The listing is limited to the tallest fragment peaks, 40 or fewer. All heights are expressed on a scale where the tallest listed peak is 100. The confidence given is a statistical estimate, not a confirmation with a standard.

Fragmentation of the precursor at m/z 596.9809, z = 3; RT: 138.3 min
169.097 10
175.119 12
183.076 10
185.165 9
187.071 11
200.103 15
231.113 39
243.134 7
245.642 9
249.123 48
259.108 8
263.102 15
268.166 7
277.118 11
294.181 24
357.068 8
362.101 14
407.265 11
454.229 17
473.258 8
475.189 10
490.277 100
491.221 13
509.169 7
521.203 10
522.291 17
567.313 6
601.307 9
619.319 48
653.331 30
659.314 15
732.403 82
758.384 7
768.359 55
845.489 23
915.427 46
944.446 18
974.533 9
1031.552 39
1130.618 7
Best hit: AQSGFPAVGEILEPFAR (99%)
Chemical formula: C82H125N21O24 | Calculated mass: 1787.9206 Da | Precursor error: +0.1 ppm | Cleavages seen: 10 of 16 | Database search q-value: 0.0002 | Protein's organism: Aquifex aeolicus
Ions assigned:
int(PA) 169.097
y1 175.119
b2-NH3 183.076
int(GE) 187.071
b2 200.103
int(EI) 243.134
y4^2 245.642
int(PAV) 268.166
int(PAVGE) 454.229
y4 490.277
b5 491.221
int(PAVGEI) 567.313
y5-H2O 601.307
y5 619.319
b7 659.314
y6 732.403
b8 758.384
y7 845.489
b10 944.446
y8 974.533
y9 1031.552
y10 1130.618

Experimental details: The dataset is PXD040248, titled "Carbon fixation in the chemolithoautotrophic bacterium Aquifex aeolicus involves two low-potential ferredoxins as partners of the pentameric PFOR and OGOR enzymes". The sample analysed here came from Aquifex aeolicus. The sample: strain: VF5; material: cells; medium: SME mineral medium with thiosulfate under H2/CO2; time: late exponential phase; extract: total protein extract (5% SDS), S-Trap digestion. Enzymatic digestion was performed using trypsin. Setup: Q Exactive, HCD.